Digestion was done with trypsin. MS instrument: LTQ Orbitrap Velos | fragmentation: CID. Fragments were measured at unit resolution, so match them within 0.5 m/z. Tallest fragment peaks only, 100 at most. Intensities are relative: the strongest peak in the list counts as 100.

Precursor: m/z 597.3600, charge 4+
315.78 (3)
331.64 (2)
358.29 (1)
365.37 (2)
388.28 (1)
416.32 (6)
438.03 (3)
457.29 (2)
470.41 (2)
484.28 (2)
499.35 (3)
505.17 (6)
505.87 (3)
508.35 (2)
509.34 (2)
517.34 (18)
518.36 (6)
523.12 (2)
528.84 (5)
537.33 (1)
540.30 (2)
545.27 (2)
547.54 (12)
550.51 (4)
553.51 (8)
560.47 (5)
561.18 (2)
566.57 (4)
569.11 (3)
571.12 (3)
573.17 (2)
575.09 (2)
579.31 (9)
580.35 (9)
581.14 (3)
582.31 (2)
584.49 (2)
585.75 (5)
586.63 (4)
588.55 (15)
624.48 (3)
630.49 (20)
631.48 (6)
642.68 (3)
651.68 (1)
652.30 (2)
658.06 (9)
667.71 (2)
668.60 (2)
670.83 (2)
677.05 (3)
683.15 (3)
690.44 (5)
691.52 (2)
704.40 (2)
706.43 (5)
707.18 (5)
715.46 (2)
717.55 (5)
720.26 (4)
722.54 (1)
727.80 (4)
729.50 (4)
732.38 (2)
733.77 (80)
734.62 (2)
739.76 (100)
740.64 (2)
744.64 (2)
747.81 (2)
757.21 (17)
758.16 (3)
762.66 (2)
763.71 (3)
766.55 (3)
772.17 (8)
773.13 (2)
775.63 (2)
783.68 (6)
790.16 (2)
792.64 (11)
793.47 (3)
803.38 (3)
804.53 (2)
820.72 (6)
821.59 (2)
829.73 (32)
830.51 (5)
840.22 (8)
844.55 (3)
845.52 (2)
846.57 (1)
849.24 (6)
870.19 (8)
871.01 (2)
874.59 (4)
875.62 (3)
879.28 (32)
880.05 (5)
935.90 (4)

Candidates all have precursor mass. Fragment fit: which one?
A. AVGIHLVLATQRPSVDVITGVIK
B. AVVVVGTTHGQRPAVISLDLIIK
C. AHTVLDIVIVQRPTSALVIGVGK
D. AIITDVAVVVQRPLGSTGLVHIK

Answer: A
Matched b and y ions stand at 33 for A, 12 for B, 5 for C and 6 for D.

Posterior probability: 0.99
Annotation: 416.32 [y4], 517.34 [y5], 518.36 [y5 13C], 630.49 [y6], 631.48 [y6 13C], 658.06 [b19^3], 690.44 [b7], 691.52 [b7 13C], 729.50 [y7], 739.76 [y21^3], 757.21 [y14^2], 792.64 [y15^2], 829.73 [b16^2], 844.55 [y8], 845.52 [y8 13C], 870.19 [b17-H2O^2], 874.59 [b9], 879.28 [b17^2]